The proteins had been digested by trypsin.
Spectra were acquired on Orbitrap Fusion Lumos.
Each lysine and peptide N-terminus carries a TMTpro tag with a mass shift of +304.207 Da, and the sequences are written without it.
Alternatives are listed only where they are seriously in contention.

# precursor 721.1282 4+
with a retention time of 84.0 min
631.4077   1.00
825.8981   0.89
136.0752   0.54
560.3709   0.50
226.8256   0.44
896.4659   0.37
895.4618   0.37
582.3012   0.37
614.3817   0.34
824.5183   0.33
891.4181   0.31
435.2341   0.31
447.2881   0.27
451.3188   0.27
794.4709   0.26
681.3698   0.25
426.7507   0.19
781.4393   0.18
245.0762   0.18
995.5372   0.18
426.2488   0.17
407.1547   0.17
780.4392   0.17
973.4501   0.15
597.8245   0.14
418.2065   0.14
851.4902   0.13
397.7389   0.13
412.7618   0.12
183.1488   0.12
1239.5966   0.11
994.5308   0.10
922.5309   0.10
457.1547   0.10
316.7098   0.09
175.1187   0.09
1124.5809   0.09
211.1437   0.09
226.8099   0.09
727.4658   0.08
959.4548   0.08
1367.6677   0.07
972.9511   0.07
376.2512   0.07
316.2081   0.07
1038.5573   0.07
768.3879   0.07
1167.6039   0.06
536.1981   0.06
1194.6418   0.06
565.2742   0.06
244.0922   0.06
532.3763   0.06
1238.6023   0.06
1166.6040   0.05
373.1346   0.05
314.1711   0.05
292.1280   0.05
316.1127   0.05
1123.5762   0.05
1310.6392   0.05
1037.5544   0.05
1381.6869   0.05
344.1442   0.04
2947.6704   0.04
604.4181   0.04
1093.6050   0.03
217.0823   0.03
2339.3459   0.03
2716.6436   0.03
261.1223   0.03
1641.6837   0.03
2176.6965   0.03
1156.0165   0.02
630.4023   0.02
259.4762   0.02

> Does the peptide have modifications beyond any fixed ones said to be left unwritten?
Negative.

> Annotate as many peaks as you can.
451.3188 y1; 614.3817 y2; 727.4658 y3; 824.5183 y4; 412.7618 y4^2+; 1194.6418 b7; 597.8245 b7^2+; 768.3879 b10^2+; 825.8981 b11^2+; 891.4181 b12^2+; 972.9511 b13^2+; 457.1547 int PEDD; 136.0752 imm Y; 973.4501 b13^2+ M+1

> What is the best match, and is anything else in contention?
REDLQFTPEDDMYLPLYK
Estimated probability: 0.99
Alternatives: nothing close
Probable second peptide in the scan: AAIAYGADEVDVVFPYR (3+), giving 175.1187 y1; 435.2341 y3; 447.2881 b2; 560.3709 b3; 582.3012 y4; 631.4077 b4; 681.3698 y5; 780.4392 y6; 794.4709 b5; 851.4902 b6; 895.4618 y7; 922.5309 b7; 994.5308 y8; 1037.5544 b8; 1123.5762 y9; 1166.6040 b9; 1238.6023 y10